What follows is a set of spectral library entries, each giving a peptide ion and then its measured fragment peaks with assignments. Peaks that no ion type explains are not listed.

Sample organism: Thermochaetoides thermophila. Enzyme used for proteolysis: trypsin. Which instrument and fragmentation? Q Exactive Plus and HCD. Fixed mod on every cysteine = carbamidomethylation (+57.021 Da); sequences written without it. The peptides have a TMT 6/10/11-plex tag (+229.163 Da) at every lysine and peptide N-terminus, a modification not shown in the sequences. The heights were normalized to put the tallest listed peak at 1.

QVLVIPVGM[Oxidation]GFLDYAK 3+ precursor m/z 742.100
120.080	0.08 = Imm-F
136.075	0.04 = Imm-Y
169.133	0.05 = int(PV-CO)
197.128	0.03 = int(PV)
205.064	0.07 = int(GM[Oxidation])
205.096	0.02 = int(GF)
230.170	0.09 = intact tag
254.149	0.11 = int(PVG)
262.085	0.06 = int(GM[Oxidation]G)
352.132	0.02 = int(M[Oxidation]GF)
358.228	0.05 = b1
376.275	0.24 = y1
401.184	0.08 = int(PVGM[Oxidation])
429.301	0.02 = a2
447.312	0.27 = y2
457.296	0.09 = b2
458.205	0.06 = int(PVGM[Oxidation]G)
513.280	0.02 = y7-NH3^2+
570.380	0.24 = b3
605.276	0.03 = int(PVGM[Oxidation]GF)
610.375	0.33 = y3
641.454	0.03 = a4
669.449	0.69 = b4
689.880	0.03 = y11-CH4SO^2+
721.882	0.05 = y11^2+
725.402	0.45 = y4
754.538	0.03 = a5
782.532	1.00 = b5
820.479	0.02 = y5-H2O
838.486	0.35 = y5
879.587	0.02 = b6
978.654	0.13 = b7
985.557	0.05 = y6
1035.671	0.04 = b8
1042.576	0.11 = y7
1125.614	0.02 = y8-CH4SO
1182.629	0.06 = y9-CH4SO
1239.730	0.01 = b10
1246.631	0.03 = y9
1378.760	0.02 = y11-CH4SO
Assignment confidence: confident

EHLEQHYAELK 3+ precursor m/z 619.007
110.071	0.53 = Imm-H
136.075	0.06 = Imm-Y
230.170	0.11 = intact tag
235.107	0.03 = int(YA)
273.134	0.05 = int(HY-CO)
301.129	0.06 = int(HY)
305.181	0.03 = b3^2+
359.212	0.07 = b1
369.702	0.10 = b4^2+
376.275	0.28 = y1
433.731	0.24 = b5^2+
468.276	0.03 = a2
489.359	0.33 = y2
493.255	0.05 = b6-H2O^2+
493.749	0.06 = b6-NH3^2+
495.284	0.11 = y6^2+
496.271	0.21 = b2
502.261	0.52 = b6^2+
550.307	0.05 = y7-H2O^2+
581.359	0.03 = a3
583.793	0.19 = b7^2+
600.391	0.04 = y3-H2O
609.355	0.16 = b3
613.005	0.05 = precursor-H2O^3+
613.335	0.08 = precursor-NH3^3+
671.429	0.02 = y4-H2O
683.833	0.14 = b9^2+
689.438	1.00 = y4
710.403	0.06 = a4
738.398	0.45 = b4
748.906	0.03 = y10^2+
838.461	0.11 = a5
848.448	0.02 = b5-H2O
852.502	0.64 = y5
866.456	0.74 = b5
989.560	0.08 = y6
1003.516	0.05 = b6
Assignment confidence: confident

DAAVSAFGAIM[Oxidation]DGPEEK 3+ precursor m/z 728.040
120.080	0.52 = Imm-F
205.096	0.06 = int(FG)
230.169	0.37 = intact tag
263.069	0.18 = int(M[Oxidation]D)
276.133	0.10 = int(AFG)
320.090	0.07 = int(M[Oxidation]DG)
357.204	0.05 = y4-H2O^2+
366.209	0.19 = y4^2+
376.152	0.06 = int(IM[Oxidation]D)
376.274	0.61 = y1
394.721	0.06 = y5^2+
416.232	0.06 = b2
487.271	0.23 = b3
505.316	0.38 = y2
525.749	0.09 = y7^2+
586.338	0.47 = b4
616.349	0.11 = y3-H2O
634.359	0.14 = y3
655.360	0.19 = b5-H2O
673.370	0.43 = b5
706.709	0.05 = precursor-CH4SO^3+
716.417	0.06 = a6
726.395	0.22 = b6-H2O
731.411	0.77 = y4
744.407	0.92 = b6
770.422	0.05 = y5-H2O
788.433	0.97 = y5
863.481	0.05 = a7
885.448	0.13 = y6-H2O
891.475	0.28 = b7
903.460	0.81 = y6
948.497	0.55 = b8
986.496	0.38 = y7-CH4SO
991.537	0.14 = a9
1019.533	1.00 = b9
1032.483	0.06 = y7-H2O
1050.495	0.24 = y7
1099.583	0.06 = y8-CH4SO
1132.615	0.17 = b10
1163.579	0.06 = y8
Assignment confidence: confident